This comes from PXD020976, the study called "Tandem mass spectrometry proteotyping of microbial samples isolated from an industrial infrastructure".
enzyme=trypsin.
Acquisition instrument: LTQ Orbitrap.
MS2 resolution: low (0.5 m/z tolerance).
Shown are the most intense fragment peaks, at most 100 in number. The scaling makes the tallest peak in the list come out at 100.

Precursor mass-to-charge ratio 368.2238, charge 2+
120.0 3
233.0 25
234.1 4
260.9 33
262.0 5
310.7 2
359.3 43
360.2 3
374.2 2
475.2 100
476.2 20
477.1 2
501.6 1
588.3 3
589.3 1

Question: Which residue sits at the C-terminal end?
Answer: Lysine (K).

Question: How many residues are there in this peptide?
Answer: Length: 7 residues.

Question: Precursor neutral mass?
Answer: The calculation (m/z − 1.00728) × 2 returns 734.433 Da.

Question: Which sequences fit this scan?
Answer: FITGGLK - confident, 99%

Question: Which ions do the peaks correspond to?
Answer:
- y5, 475.2
- y6, 588.3
- b2, 260.9
- a2, 233.0
- p-H2O++, 359.3